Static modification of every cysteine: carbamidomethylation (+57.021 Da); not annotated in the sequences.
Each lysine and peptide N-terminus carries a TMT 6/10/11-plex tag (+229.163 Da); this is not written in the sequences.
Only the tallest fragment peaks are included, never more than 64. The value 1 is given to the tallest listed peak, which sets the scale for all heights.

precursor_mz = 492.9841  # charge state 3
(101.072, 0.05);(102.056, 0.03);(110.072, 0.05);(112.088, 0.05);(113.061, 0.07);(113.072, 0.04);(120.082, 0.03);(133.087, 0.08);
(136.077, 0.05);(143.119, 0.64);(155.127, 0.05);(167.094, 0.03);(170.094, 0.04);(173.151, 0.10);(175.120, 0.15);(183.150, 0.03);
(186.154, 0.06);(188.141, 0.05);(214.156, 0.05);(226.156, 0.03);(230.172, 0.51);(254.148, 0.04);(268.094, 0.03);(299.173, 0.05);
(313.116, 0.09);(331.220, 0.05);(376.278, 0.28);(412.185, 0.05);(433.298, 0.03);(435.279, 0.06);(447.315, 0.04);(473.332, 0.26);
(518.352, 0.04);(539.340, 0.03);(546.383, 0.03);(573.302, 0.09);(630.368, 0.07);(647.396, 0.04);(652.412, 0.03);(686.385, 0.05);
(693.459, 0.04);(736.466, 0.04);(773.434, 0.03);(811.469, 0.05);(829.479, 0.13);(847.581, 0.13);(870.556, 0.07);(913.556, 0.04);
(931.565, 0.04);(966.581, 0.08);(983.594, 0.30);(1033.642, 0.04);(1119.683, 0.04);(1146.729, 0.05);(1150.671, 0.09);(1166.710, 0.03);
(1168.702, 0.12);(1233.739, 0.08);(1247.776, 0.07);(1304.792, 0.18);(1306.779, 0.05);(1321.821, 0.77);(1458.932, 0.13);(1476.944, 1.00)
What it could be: {"TIADNKK": "high"}
Molecular formula: C57[13C]12H120N13[15N]3O18; Calculated monoisotopic mass: 1475.9280 Da; Intensity explained: 30%; Bonds covered: 4 of 6; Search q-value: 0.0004; Order not fixed by the main ion series: A3-D4, N5-K6
Fragment ions:
whole tag: 230.17
b1+: 331.22
y1+: 376.28
b4+: 630.37
y3+: 847.58
y5+: 1033.64
y6+: 1146.73
parent+: 1476.94

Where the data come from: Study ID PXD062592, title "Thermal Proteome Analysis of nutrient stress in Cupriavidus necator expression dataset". Sample organism: Cupriavidus necator H16. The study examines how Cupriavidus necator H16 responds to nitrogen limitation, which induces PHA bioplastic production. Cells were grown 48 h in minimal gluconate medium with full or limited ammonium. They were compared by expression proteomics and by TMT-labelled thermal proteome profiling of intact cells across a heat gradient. Sample details: strain: H16; material: cells. The proteins underwent trypsin digestion. Acquisition was done on Q Exactive. The software merged each recognised isotope cluster into one peak at charge 1.